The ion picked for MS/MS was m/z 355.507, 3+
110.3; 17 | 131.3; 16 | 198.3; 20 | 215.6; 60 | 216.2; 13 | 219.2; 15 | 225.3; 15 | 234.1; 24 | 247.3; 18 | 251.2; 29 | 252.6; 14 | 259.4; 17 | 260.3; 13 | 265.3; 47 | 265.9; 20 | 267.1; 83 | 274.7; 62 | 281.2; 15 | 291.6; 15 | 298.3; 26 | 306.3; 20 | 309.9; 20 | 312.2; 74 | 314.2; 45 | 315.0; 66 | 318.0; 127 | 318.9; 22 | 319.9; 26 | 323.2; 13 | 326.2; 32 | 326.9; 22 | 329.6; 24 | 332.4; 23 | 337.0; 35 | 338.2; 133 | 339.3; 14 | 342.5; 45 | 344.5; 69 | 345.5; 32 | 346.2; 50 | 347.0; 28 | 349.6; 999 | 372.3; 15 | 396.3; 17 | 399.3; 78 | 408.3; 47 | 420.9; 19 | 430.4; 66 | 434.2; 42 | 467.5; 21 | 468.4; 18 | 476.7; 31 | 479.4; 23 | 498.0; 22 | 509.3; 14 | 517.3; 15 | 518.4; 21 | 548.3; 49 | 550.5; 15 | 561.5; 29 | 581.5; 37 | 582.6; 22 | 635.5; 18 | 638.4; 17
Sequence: IHC[Carbamidomethyl]HSPSAR
Probability: 0.80
Competing matches: something else (0.20)
Fragment annotation: 430.4 = y4+; 251.2 = b2+; 548.3 = b4+; 318.0 = y8+++ or b5++; 349.6 = precursor-H2O+++

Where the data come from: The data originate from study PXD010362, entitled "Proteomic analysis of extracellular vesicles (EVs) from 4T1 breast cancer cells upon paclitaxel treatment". This sample is of Mus musculus origin. Sample details: strain: 4T1; material: extracellular vesicles; treatment: vehicle (cremophor); time: 72 h; medium: EV-depleted medium with 5% FBS. The peptides were measured on LTQ Orbitrap Elite. The fragment scans are low resolution (about ±0.5 m/z).